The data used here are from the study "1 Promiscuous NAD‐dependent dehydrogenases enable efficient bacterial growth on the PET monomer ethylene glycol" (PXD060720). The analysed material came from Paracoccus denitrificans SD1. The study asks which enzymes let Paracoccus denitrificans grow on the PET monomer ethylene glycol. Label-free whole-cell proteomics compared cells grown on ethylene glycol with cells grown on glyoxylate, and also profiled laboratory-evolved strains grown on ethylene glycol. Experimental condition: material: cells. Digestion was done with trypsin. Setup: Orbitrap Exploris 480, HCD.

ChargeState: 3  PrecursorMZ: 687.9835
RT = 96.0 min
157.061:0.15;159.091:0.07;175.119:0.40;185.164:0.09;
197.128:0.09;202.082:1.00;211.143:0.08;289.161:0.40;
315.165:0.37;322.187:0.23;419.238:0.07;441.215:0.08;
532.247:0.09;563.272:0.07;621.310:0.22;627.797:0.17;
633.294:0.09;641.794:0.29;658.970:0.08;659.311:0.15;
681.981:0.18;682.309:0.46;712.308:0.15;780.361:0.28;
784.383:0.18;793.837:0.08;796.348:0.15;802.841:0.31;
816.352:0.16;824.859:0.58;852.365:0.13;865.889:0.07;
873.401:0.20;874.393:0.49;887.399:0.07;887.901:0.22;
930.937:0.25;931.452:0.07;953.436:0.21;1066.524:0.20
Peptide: SNLVGMGVIPFEFTGGENR and a calcium ion in place of two protons (+37.947 Da), position not fixed by the fragments, 0.90
Fragment annotation: 175.119 y1 | 202.082 b2 | 211.143 internal-IP | 289.161 y2 | 315.165 b3 | 532.247 y5 | 633.294 y6 | 658.970 y18+++ | 659.311 y18+++ isotope | 681.981 precursor-H2O+++ | 682.309 precursor-NH3+++ | 780.361 y7 | 796.348 y14++ | 816.352 y15-NH3++ | 824.859 y15++ | 874.393 y16++ | 930.937 y17++